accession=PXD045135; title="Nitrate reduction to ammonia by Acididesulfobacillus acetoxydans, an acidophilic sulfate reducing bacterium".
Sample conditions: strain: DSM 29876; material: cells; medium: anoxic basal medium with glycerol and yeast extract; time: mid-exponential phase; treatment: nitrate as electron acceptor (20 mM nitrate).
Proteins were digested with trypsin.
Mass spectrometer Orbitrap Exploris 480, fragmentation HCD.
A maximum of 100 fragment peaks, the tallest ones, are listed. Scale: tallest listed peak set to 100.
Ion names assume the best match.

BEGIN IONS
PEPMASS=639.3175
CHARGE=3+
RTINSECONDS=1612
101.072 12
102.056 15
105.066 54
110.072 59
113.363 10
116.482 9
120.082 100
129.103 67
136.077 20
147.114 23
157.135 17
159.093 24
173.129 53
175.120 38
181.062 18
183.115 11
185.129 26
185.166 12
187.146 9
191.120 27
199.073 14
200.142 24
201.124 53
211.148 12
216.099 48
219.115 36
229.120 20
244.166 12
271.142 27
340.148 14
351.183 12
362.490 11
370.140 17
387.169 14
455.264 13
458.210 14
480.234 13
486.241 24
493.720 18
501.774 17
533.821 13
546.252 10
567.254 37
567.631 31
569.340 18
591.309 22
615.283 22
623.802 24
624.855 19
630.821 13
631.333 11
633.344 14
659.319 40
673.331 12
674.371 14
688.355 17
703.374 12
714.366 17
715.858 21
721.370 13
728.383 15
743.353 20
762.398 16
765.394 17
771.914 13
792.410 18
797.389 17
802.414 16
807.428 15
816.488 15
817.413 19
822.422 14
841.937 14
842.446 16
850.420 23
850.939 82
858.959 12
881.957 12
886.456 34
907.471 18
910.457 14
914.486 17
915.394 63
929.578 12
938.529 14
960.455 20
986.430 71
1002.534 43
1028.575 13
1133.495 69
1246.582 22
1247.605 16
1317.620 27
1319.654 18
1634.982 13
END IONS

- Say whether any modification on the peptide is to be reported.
  No, none.

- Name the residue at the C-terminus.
  R = arginine.

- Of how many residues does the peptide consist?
  18 amino acid residues.

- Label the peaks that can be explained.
  imm. Q	101.07
imm. E	102.06
imm. H	110.07
imm. F	120.08
y(1)	175.12
b(2)-NH3	199.07
b(2)	216.10
int(GNV)	271.14
b(4)-NH3	370.14
b(4)	387.17
y(4)	486.24
y(9)^2+	493.72
y(10)^2+	567.25
y(5)	615.28
y(11)^2+	623.80
y(12)^2+	659.32
y(13)^2+	715.86
y(6)	743.35
y(14)^2+	765.39
y(15)^2+	822.42
y(8)	915.39
y(9)	986.43
y(10)	1133.50
y(11)	1246.58
y(12)	1317.62

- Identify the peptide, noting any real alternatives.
  SQGNVIALFAGDQEHSSR
Assignment confidence: 99%